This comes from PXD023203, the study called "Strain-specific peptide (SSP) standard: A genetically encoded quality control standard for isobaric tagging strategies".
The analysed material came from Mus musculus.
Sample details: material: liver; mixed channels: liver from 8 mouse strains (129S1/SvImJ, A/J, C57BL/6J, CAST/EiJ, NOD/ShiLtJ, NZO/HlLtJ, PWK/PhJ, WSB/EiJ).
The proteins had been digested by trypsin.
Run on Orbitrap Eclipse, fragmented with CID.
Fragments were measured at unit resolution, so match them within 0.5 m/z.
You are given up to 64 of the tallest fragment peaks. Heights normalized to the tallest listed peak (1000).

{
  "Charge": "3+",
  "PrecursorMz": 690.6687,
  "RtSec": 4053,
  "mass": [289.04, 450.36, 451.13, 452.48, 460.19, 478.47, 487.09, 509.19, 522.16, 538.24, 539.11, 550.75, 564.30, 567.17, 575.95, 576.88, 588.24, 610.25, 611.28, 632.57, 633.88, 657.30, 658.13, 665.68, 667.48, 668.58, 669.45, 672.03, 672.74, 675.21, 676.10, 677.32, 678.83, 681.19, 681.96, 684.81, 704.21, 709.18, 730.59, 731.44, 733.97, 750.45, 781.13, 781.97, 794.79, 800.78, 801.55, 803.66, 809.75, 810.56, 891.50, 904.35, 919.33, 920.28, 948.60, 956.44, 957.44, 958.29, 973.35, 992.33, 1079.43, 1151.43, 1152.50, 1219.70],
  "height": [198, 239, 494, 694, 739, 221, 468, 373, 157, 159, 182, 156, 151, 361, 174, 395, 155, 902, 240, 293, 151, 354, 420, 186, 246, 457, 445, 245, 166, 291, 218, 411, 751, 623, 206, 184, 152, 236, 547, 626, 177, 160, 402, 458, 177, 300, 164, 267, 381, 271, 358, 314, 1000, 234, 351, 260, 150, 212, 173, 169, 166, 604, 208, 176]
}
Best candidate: [TMTpro]-YDGYTSC[Carbamidomethyl]PLVTGYNR
Est. probability: 99%
Next best: none
Precursor mass error: -0.3 ppm; Intensity explained: 40%; Backbone bonds with an ion: 9 of 14; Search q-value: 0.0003; Source protein: Sulfide:quinone oxidoreductase, mitochondrial (Sqor, Q9R112); Protein's organism: Mus musculus; Observed mass: 2068.984 Da; Order taken from the database: Y1-T5, P8-L9
Annotated peaks: 289.04 = y2+, 509.19 = y4+, 610.25 = y5+, 709.18 = y6+, 919.33 = y8+, 460.19 = y8++, 1079.43 = y9+, 904.35 = b5+, 1151.43 = b7+, 681.19 = b9++, 781.13 = b11++, 809.75 = b12++, 891.50 = b13++, 948.60 = b14++, 973.35 = b6-H2O+, 567.17 = b7-H2O++, 800.78 = b12-H2O++, 684.81 = precursor-H2O+++, 611.28 = y5+ iso1, 920.28 = y8+ iso1, 1152.50 = b7+ iso1